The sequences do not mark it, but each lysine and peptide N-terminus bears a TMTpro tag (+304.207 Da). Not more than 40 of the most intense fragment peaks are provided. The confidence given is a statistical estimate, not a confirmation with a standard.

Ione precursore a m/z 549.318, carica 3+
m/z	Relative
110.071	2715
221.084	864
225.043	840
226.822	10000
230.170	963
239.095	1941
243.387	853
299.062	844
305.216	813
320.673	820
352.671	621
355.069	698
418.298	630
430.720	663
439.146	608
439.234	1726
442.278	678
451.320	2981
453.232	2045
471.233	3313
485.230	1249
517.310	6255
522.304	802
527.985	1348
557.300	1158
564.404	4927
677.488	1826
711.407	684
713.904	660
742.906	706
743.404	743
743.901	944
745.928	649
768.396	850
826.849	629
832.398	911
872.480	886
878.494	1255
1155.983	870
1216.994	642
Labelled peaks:
y1 451.320
y2 564.404
y3 677.488
b1 442.278
b2 557.300
b3^2+ 352.671
b4 832.398
b5^2+ 485.230
b4-CH4SO 768.396
parent-CH4SO^3+ 527.985
H immonium 110.071
tag ion 305.216
Rank 1: HDM[+15.9949]QHLLK
Estimated probability: 99%
Calculated mass: 1644.9267 Da | Matched intensity: 32% | Bonds covered: 7 of 7 | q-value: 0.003

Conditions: Digestion was done with trypsin. The data come from Orbitrap Fusion Lumos.